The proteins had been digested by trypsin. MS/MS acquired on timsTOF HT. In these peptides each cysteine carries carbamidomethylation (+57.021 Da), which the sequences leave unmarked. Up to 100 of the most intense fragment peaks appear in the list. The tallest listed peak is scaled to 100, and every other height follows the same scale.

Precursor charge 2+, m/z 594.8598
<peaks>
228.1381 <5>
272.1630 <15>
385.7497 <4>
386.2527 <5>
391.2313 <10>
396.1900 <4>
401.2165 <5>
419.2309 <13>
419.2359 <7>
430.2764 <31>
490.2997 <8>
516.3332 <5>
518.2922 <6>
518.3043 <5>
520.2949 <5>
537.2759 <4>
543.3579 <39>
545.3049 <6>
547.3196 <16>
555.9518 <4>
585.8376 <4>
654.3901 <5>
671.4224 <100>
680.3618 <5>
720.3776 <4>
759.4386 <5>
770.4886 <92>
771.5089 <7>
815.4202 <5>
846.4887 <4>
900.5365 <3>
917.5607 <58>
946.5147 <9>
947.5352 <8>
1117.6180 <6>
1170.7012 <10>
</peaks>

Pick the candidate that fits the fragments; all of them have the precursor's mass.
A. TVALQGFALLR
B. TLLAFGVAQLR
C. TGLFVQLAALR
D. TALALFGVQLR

Option C, TGLFVQLAALR. A count of matched b and y ions gives 2 for A, 0 for B, 10 for C and 0 for D.

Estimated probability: 0.99
Fragment ions: 671.4224: y6; 770.4886: y7; 917.5607: y8; 543.3579: y5; 430.2764: y4; 272.1630: b3; 419.2309: b4; 490.2997: a5; 518.2922: b5; 759.4386: b7; 401.2165: b4-18; 654.3901: y6-17; 385.7497: y7(2+); 900.5365: y8-17